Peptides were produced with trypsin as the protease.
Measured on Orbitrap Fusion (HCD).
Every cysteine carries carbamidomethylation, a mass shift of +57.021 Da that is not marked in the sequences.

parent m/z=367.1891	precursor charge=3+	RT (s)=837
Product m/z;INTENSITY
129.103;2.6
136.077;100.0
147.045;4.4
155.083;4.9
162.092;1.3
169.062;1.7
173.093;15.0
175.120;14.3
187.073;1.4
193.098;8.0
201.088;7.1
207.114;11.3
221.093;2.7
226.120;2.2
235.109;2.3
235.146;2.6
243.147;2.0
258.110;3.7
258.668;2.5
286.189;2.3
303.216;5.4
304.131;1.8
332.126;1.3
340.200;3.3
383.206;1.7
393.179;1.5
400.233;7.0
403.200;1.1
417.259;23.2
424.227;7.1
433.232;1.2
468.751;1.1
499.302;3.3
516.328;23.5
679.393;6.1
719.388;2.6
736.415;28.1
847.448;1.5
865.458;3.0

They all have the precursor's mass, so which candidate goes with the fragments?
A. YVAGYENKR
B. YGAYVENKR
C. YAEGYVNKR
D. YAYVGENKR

Option: C; peptide: YAEGYVNKR.

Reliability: very high, 99%
Fragment matches: 175.120 y1 | 303.216 y2 | 417.259 y3 | 516.328 y4 | 258.668 y4^2 | 679.393 y5 | 340.200 y5^2 | 736.415 y6 | 865.458 y7 | 433.232 y7^2 | 468.751 y8^2 | 235.109 b2 | 286.189 y2-NH3 | 400.233 y3-NH3 | 499.302 y4-NH3 | 719.388 y6-NH3 | 847.448 y7-H2O | 424.227 y7-H2O^2 | 207.114 a2 | 169.062 EG-H2O internal | 173.093 AE-CO internal | 187.073 EG internal | 193.098 GY-CO internal | 201.088 AE internal | 221.093 GY internal | 243.147 NK internal | 258.110 AEG internal | 136.077 imm(Y)